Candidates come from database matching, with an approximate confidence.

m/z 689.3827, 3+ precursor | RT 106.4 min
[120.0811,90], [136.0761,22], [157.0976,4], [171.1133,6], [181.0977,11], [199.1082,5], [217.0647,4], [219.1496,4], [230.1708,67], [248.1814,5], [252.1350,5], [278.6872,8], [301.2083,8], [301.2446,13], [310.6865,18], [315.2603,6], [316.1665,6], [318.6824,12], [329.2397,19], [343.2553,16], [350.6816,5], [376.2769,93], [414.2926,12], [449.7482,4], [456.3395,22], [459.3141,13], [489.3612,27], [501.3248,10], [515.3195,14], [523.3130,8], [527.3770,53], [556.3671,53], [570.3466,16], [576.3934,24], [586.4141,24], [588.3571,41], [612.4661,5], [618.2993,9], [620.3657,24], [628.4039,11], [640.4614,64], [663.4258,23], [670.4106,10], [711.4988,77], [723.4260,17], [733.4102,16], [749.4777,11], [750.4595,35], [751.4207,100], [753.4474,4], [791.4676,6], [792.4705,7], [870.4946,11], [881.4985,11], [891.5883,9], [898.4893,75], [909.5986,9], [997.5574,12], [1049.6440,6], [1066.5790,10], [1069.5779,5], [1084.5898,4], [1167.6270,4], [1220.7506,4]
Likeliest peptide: [+229.1629]-AISSYFVSTMSSSIK[+229.1629], 0.99
Mods: a TMT 6/10/11-plex tag on the N-terminus and a TMT 6/10/11-plex tag on K15; Mass error: +4.4 ppm; Bond coverage: 14 of 14; Order not shown by the fragments: none
Peaks accounted for: 751.4207 -> b5 | 376.2769 -> y1 | 120.0811 -> F immonium | 898.4893 -> b6 | 230.1708 -> cleaved tag | 588.3571 -> b4 | 750.4595 -> y5 | 489.3612 -> y2 | 576.3934 -> y3 | 663.4258 -> y4 | 136.0761 -> Y immonium | 723.4260 -> a5 | 570.3466 -> b4-H2O | 733.4102 -> b5-H2O | 414.2926 -> b2 | 997.5574 -> b7 | 881.4985 -> y6 | 870.4946 -> a6 | 501.3248 -> b3 | 1066.5790 -> b8-H2O | 301.2083 -> b1 | 1069.5779 -> y8 | 1167.6270 -> b9-H2O | 1084.5898 -> b8
Looks chimeric with: [+229.1629]-ILALAPTFEM[+15.9949]NPM[+15.9949]K[+229.1629], 3+, precursor 689.39. Ions: 456.3395 -> b2 | 523.3130 -> y2 | 527.3770 -> b3 | 620.3657 -> y3 | 640.4614 -> b4 | 711.4988 -> b5 | 909.5986 -> b7

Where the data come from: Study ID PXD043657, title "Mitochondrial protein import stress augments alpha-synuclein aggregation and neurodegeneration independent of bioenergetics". The analysed material came from Mus musculus. Experimental condition: material: spinal cord, Triton X-100 insoluble fraction; extract: 0.5% Triton X-100 insoluble fraction. The digesting enzyme was trypsin. The spectra were recorded on Orbitrap Fusion Lumos.